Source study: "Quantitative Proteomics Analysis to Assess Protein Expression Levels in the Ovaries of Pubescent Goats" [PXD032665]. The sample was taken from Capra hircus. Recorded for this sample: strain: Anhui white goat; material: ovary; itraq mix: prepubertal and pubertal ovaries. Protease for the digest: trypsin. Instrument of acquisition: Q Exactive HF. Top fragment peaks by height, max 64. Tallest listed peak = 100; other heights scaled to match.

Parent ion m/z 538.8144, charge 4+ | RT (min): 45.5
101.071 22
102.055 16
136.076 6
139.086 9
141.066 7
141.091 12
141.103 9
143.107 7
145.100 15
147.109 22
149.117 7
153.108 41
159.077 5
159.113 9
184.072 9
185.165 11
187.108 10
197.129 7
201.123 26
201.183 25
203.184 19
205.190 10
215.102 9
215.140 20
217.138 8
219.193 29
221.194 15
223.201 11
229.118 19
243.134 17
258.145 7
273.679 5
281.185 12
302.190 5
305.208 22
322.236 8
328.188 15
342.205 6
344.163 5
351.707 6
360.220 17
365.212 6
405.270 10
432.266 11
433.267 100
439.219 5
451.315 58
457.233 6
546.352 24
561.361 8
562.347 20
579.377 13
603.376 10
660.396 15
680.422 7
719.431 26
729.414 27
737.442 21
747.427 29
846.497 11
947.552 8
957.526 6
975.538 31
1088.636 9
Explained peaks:
451.315	y1
579.377	y2
680.422	y3
737.442	y4
433.267	b1
546.352	b2
603.376	b3
660.396	b4
747.427	b5
846.497	b6
975.538	b7
561.361	y2-H2O
562.347	y2-NH3
719.431	y4-H2O
360.220	y4-H2O 2+
947.552	y6-H2O
729.414	b5-H2O
957.526	b7-H2O
405.270	a1
141.066	int. GT-H2O
159.077	int. GT
159.113	int. SV-CO
187.108	int. SV
201.123	int. VE-CO
215.102	int. VD
215.140	int. EL-CO
229.118	int. VE
243.134	int. EL
328.188	int. LVD
101.071	Q immonium
102.055	E immonium
Putative peptide: (+304.21)-QLGGSVELVDIGTQK(+304.21)
P(correct): 0.99
Modifications: an iTRAQ 8-plex tag on the N-terminus and an iTRAQ 8-plex tag on K15; Molecular formula: C80[13C]14H162N24[15N]2O30; Monoisotopic mass: 2151.2361 Da; Explained intensity: 61%; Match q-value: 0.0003; Protein's organism: Capra hircus; Precursor neutral mass: 2151.228 Da; Stretches of unproven order: L8-I11